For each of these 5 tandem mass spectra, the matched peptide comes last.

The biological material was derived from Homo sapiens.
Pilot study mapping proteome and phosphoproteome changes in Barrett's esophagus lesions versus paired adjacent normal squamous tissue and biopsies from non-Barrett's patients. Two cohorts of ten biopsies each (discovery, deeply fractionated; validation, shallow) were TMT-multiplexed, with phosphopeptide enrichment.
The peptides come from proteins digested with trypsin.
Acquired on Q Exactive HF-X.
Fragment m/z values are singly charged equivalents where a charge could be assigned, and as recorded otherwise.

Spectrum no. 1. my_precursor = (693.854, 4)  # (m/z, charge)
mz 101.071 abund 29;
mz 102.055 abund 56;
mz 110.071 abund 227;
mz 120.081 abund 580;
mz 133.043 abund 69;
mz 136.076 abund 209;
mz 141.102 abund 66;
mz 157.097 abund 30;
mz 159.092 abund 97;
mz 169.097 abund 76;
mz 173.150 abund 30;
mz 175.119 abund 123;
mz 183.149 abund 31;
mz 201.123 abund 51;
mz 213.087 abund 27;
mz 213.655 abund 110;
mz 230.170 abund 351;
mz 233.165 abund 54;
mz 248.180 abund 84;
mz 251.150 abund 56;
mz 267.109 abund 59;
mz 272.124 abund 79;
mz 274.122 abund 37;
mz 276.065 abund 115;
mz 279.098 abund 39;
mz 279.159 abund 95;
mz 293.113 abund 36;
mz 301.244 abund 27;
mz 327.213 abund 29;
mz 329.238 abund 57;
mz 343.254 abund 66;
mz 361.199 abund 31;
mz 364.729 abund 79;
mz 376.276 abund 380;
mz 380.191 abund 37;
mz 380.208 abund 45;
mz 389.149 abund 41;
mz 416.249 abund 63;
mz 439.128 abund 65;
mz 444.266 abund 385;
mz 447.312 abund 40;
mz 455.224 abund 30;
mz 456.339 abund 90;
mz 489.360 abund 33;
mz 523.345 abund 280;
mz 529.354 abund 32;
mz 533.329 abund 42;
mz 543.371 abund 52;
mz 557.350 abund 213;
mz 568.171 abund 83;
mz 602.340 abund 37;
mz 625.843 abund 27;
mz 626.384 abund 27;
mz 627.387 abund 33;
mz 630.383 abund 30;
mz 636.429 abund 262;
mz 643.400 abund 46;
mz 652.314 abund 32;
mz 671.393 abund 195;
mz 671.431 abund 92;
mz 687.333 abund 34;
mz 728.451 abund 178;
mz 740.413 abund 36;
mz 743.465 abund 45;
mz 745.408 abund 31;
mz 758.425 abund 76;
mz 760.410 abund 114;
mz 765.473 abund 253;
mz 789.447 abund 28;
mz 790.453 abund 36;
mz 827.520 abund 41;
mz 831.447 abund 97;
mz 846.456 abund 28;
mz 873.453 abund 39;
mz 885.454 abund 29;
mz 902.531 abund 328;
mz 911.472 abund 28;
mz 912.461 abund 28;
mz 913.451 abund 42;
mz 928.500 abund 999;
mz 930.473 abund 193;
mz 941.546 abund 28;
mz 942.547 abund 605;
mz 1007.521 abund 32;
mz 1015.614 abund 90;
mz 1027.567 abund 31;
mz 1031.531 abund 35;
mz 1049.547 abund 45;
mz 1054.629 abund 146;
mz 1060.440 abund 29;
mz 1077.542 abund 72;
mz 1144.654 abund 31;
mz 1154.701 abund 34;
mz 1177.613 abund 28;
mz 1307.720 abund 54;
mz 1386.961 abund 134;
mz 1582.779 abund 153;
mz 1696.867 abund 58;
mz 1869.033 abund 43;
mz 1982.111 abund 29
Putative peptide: [+229.1629]-VDLNSN[+0.9840]GFIC[+57.0215]DYELHELFK[+229.1629], probability 99%
Theoretical neutral mass: 2771.3882 Da | Protein's organism: Homo sapiens
Labelled peaks: 376.276 [y1]; 523.345 [y2]; 636.429 [y3]; 765.473 [y4]; 902.531 [y5]; 1015.614 [y6]; 1144.654 [y7]; 1307.720 [y8]; 1582.779 [y10]; 329.238 [b1]; 444.266 [b2]; 557.350 [b3]; 671.393 [b4]; 758.425 [b5]; 873.453 [b6]; 930.473 [b7]; 1077.542 [b8]; 740.413 [b5-H2O]; 912.461 [b7-H2O]; 913.451 [b7-NH3]; 301.244 [a1]; 529.354 [a3]; 643.400 [a4]; 1049.547 [a8]; 251.150 [int. LH]; 267.109 [int. HE]; 274.122 [int. IC[+57.0215]]; 276.065 [int. C[+57.0215]D]; 279.098 [int. DY]; 293.113 [int. YE]; 380.191 [int. ELH]; 389.149 [int. IC[+57.0215]D]; 439.128 [int. C[+57.0215]DY]; 568.171 [int. C[+57.0215]DYE]; 102.055 [immonium E]; 110.071 [immonium H]; 120.081 [immonium F]; 133.043 [immonium C(cam)]; 136.076 [immonium Y]; 230.170 [tag ion]

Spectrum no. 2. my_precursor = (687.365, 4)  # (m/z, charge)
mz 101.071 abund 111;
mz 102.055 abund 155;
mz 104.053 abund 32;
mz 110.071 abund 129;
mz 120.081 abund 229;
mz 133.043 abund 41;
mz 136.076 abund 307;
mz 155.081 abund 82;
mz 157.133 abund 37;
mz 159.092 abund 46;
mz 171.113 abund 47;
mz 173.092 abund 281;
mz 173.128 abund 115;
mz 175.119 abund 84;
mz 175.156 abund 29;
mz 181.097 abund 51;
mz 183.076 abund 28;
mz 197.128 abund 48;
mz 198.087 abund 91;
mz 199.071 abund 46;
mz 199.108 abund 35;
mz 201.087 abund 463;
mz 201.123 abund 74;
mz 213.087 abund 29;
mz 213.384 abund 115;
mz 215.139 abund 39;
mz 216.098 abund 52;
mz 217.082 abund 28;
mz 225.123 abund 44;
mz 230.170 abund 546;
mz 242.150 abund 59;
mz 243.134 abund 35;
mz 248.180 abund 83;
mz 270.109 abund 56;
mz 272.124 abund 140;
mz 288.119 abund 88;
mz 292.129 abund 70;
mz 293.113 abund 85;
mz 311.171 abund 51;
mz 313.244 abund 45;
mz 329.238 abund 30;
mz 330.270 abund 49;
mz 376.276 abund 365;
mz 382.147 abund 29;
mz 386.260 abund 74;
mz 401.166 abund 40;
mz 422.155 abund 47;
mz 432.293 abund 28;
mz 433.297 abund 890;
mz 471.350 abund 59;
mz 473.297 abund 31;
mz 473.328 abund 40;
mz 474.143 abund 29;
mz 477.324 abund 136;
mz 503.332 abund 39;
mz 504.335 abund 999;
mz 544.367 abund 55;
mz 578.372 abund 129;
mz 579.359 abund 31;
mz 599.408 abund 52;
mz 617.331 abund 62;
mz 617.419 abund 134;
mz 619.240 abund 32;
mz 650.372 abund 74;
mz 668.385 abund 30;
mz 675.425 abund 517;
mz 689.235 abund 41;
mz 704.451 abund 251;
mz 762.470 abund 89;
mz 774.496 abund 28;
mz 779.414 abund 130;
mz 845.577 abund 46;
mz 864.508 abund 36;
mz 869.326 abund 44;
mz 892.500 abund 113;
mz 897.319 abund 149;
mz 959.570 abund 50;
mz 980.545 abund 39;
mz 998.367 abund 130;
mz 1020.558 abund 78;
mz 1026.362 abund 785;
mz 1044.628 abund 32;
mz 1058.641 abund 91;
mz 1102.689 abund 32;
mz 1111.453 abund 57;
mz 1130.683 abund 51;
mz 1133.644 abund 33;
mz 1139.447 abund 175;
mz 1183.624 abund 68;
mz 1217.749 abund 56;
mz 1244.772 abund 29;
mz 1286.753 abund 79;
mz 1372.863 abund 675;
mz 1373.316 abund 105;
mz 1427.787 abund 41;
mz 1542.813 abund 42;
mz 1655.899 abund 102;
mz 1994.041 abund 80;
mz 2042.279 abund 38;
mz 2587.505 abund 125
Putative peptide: AEAESMYQIK[+229.1629]YEELQSLAGK[+229.1629], probability 99%
Theoretical neutral mass: 2745.4301 Da | Protein's organism: Homo sapiens
Labelled peaks: 376.276 [y1]; 433.297 [y2]; 504.335 [y3]; 617.419 [y4]; 704.451 [y5]; 473.297 [y7^2]; 201.087 [b2]; 272.124 [b3]; 401.166 [b4]; 619.240 [b6]; 599.408 [y4-H2O]; 183.076 [b2-H2O]; 173.092 [a2]; 242.150 [int. LAG]; 270.109 [int. AES-H2O]; 288.119 [int. AES]; 422.155 [int. YEE]; 650.372 [int. K[+229.1629]YE]; 762.470 [int. YQIK[+229.1629]]; 779.414 [int. K[+229.1629]YEE]; 101.071 [immonium Q]; 102.055 [immonium E]; 104.053 [immonium M]; 136.076 [immonium Y]; 230.170 [tag ion]

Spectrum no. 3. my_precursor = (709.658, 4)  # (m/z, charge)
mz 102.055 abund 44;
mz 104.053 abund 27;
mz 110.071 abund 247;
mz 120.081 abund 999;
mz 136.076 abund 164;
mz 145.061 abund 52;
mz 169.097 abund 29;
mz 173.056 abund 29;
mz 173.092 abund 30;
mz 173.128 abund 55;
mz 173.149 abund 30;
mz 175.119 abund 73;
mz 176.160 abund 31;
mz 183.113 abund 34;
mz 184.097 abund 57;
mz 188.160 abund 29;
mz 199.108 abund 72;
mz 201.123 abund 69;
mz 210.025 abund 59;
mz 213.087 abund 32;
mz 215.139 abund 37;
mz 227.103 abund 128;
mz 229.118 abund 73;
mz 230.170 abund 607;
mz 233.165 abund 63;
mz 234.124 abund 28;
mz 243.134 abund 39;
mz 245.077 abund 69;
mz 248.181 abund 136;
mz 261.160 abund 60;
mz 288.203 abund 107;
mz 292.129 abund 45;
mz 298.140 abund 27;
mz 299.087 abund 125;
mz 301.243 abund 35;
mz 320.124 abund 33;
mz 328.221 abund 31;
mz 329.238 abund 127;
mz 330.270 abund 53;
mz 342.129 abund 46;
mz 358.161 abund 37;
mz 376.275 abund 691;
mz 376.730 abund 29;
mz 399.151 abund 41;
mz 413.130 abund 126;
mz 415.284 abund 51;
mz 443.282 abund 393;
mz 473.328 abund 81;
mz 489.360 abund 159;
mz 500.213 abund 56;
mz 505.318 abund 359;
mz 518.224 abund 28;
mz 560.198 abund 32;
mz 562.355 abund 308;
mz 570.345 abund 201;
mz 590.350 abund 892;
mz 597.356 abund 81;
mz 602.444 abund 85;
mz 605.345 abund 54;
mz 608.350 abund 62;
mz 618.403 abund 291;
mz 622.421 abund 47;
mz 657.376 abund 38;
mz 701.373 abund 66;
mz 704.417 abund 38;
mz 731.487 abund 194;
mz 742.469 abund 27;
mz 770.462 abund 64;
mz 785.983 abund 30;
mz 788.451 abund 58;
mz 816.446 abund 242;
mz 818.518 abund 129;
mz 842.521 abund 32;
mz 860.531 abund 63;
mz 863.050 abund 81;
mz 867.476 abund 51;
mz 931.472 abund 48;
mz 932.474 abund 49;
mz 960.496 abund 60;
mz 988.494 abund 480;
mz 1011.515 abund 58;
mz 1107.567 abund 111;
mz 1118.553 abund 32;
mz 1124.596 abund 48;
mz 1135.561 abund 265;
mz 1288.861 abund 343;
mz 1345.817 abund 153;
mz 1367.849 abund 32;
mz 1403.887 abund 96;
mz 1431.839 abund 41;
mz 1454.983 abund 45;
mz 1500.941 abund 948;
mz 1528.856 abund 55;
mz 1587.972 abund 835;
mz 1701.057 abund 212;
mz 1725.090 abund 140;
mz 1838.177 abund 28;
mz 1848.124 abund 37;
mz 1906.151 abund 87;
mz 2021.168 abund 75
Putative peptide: [+229.1629]-VNFPEN[+0.9840]GFLSPDK[+229.1629]LSLLEK[+229.1629], probability 99%
Theoretical neutral mass: 2834.6038 Da | Protein's organism: Homo sapiens
Labelled peaks: 376.275 [y1]; 505.318 [y2]; 618.403 [y3]; 731.487 [y4]; 818.518 [y5]; 1288.861 [y7]; 1403.887 [y8]; 1500.941 [y9]; 1587.972 [y10]; 1701.057 [y11]; 1848.124 [y12]; 329.238 [b1]; 443.282 [b2]; 590.350 [b3]; 816.446 [b5]; 931.472 [b6]; 988.494 [b7]; 1135.561 [b8]; 785.983 [y10-NH3^2]; 842.521 [y11-NH3^2]; 301.243 [a1]; 415.284 [a2]; 562.355 [a3]; 788.451 [a5]; 960.496 [a7]; 1107.567 [a8]; 145.061 [int. N[+0.9840]G-CO]; 173.056 [int. N[+0.9840]G]; 173.128 [int. LS-CO]; 183.113 [int. LS-H2O]; 199.108 [int. PE-CO]; 201.123 [int. LS]; 213.087 [int. PD]; 215.139 [int. LE-CO]; 227.103 [int. PE]; 233.165 [int. FL-CO]; 243.134 [int. LE]; 245.077 [int. EN[+0.9840]]; 261.160 [int. FL]; 320.124 [int. N[+0.9840]GF]; 342.129 [int. PEN[+0.9840]]; 399.151 [int. PEN[+0.9840]G]; 570.345 [int. PDK[+229.1629]]; 657.376 [int. SPDK[+229.1629]]; 770.462 [int. PDK[+229.1629]LS]; 102.055 [immonium E]; 120.081 [immonium F]; 230.170 [tag ion]; 932.474 [b6+i]

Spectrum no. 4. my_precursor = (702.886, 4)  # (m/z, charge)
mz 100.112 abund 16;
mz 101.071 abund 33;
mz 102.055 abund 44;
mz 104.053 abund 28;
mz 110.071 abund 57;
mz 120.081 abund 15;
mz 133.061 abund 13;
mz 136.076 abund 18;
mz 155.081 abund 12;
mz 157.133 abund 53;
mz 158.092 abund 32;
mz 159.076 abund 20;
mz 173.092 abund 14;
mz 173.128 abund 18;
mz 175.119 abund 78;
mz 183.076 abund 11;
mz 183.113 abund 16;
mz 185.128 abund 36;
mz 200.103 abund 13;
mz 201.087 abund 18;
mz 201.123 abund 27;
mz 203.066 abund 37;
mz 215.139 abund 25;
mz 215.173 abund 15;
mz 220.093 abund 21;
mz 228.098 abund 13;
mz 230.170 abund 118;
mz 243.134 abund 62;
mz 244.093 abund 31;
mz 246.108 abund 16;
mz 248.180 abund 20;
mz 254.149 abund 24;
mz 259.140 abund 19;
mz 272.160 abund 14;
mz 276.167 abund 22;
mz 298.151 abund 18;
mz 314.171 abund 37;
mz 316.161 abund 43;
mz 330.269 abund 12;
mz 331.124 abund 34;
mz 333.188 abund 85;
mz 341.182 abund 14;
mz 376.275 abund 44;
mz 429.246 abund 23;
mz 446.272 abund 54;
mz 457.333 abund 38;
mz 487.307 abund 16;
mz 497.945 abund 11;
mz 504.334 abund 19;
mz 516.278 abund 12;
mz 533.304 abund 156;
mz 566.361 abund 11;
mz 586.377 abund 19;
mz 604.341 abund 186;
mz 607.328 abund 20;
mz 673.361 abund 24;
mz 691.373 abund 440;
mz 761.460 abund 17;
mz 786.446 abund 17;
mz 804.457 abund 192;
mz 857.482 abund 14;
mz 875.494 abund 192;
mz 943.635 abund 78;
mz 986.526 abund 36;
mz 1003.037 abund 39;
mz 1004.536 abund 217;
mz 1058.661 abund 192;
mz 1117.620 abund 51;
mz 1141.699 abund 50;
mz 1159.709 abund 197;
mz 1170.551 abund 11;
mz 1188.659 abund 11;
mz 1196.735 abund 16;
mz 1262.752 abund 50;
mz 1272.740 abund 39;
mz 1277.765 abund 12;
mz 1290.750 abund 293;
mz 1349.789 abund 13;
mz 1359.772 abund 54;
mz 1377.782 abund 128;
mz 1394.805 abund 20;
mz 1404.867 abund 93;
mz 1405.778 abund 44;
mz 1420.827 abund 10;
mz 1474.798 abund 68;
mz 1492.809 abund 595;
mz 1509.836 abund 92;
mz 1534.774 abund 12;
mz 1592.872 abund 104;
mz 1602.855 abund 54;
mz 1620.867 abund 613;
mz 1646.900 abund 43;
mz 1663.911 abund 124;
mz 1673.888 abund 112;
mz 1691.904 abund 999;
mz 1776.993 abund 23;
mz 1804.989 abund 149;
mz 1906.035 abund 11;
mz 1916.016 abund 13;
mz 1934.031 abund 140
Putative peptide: K[+229.1629]VEK[+229.1629]DTMSDQALEALSASLGTR, probability 99%
Theoretical neutral mass: 2807.5105 Da | Protein's organism: Homo sapiens
Labelled peaks: 175.119 [y1]; 276.167 [y2]; 333.188 [y3]; 446.272 [y4]; 533.304 [y5]; 604.341 [y6]; 691.373 [y7]; 804.457 [y8]; 875.494 [y9]; 1004.536 [y10]; 1117.620 [y11]; 1188.659 [y12]; 457.333 [b2]; 586.377 [b3]; 943.635 [b4]; 1058.661 [b5]; 1159.709 [b6]; 1290.750 [b7]; 1377.782 [b8]; 1492.809 [b9]; 1620.867 [b10]; 1691.904 [b11]; 1804.989 [b12]; 1934.031 [b13]; 1003.037 [b14^2]; 158.092 [y1-NH3]; 259.140 [y2-NH3]; 316.161 [y3-NH3]; 429.246 [y4-NH3]; 516.278 [y5-NH3]; 673.361 [y7-H2O]; 786.446 [y8-H2O]; 857.482 [y9-H2O]; 986.526 [y10-H2O]; 1141.699 [b6-H2O]; 1272.740 [b7-H2O]; 1359.772 [b8-H2O]; 1474.798 [b9-H2O]; 1602.855 [b10-H2O]; 1673.888 [b11-H2O]; 1916.016 [b13-H2O]; 330.269 [a1]; 1262.752 [a7]; 1349.789 [a8]; 1592.872 [a10]; 1663.911 [a11]; 1776.993 [a12]; 1906.035 [a13]; 157.133 [int. AL-CO]; 159.076 [int. SA]; 173.092 [int. EA-CO]; 173.128 [int. LS-CO]; 183.076 [int. EA-H2O]; 183.113 [int. LS-H2O]; 185.128 [int. AL]; 200.103 [int. QA]; 201.087 [int. EA]; 201.123 [int. LS]; 203.066 [int. SD]; 215.139 [int. LE-CO]; 228.098 [int. SAS-H2O]; 243.134 [int. LE]; 244.093 [int. DQ]; 246.108 [int. SAS]; 254.149 [int. ALS-H2O]; 272.160 [int. ALS]; 314.171 [int. ALE]; 331.124 [int. SDQ]; 487.307 [int. EK[+229.1629]]; 101.071 [immonium Q]; 102.055 [immonium E]; 104.053 [immonium M]; 230.170 [tag ion]

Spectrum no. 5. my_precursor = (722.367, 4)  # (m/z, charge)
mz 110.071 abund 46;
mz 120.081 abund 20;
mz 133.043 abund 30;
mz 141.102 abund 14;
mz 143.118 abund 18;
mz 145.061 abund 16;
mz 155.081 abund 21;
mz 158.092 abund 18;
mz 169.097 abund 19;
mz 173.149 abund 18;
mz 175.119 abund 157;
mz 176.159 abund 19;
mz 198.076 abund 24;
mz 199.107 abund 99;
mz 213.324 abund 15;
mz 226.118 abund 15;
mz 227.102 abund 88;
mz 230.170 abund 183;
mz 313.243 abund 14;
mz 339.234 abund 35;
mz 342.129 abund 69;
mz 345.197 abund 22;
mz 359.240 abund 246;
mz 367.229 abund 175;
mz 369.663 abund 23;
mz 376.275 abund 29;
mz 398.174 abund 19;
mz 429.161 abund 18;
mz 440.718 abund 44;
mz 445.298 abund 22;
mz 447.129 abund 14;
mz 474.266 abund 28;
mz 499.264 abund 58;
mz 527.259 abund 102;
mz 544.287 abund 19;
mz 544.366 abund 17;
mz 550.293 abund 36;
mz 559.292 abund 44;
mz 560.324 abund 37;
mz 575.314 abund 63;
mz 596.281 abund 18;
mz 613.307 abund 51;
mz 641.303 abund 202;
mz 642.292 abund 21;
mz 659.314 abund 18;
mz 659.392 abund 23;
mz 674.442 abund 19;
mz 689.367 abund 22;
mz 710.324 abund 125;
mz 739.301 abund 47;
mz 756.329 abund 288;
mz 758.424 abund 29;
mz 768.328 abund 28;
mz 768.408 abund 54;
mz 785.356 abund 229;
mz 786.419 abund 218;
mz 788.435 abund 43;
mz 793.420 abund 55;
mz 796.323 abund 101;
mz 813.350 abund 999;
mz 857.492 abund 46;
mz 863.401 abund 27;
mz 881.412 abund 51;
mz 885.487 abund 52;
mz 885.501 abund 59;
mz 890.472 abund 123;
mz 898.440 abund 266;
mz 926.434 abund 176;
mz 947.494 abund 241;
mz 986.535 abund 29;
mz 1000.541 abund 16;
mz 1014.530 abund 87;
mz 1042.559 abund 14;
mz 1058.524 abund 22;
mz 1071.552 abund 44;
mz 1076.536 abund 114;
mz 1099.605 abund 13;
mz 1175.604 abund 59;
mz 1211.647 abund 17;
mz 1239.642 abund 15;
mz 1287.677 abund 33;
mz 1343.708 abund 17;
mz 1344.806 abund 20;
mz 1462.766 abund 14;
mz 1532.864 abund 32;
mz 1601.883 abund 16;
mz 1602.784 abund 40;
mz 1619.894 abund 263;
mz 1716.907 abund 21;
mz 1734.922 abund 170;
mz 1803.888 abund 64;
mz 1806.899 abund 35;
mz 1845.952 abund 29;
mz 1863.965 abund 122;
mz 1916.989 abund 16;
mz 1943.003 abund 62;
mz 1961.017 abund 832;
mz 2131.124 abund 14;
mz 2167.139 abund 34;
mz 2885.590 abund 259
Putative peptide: [+229.1629]-HC[+57.0215]NN[+0.9840]GIPEDSK[+229.1629]VEGPAFTDAIR, probability 90%; else [+229.1629]-HC[+57.0215]N[+0.9840]NGIPEDSK[+229.1629]VEGPAFTDAIR, probability 5%
Too few site-determining ions to place the modification firmly.
Theoretical neutral mass: 2885.4384 Da | Protein's organism: Homo sapiens
Labelled peaks under the best match: 175.119 [y1]; 359.240 [y3]; 474.266 [y4]; 575.314 [y5]; 793.420 [y7]; 890.472 [y8]; 947.494 [y9]; 1076.536 [y10]; 1175.604 [y11]; 1532.864 [y12]; 1619.894 [y13]; 1734.922 [y14]; 1863.965 [y15]; 1961.017 [y16]; 2131.124 [y18]; 367.229 [b1]; 527.259 [b2]; 641.303 [b3]; 756.329 [b4]; 813.350 [b5]; 926.434 [b6]; 158.092 [y1-NH3]; 1058.524 [y10-H2O]; 758.424 [y12-NH3^2]; 1601.883 [y13-H2O]; 1716.907 [y14-H2O]; 1845.952 [y15-H2O]; 1943.003 [y16-H2O]; 739.301 [b4-NH3]; 369.663 [b4-H2O^2]; 796.323 [b5-NH3]; 398.174 [b5-H2O^2]; 339.234 [a1]; 499.264 [a2]; 613.307 [a3]; 785.356 [a5]; 898.440 [a6]; 141.102 [int. PA-CO]; 155.081 [int. GP]; 169.097 [int. PA]; 199.107 [int. PE-CO]; 226.118 [int. GPA]; 227.102 [int. PE]; 342.129 [int. PED]; 429.161 [int. PEDS]; 445.298 [int. SK[+229.1629]]; 447.129 [int. C[+57.0215]NN[+0.9840]G]; 544.366 [int. SK[+229.1629]V]; 560.324 [int. DSK[+229.1629]]; 659.392 [int. DSK[+229.1629]V]; 689.367 [int. EDSK[+229.1629]]; 786.419 [int. PEDSK[+229.1629]]; 885.487 [int. PEDSK[+229.1629]V]; 110.071 [immonium H]; 120.081 [immonium F]; 133.043 [immonium C(cam)]; 230.170 [tag ion]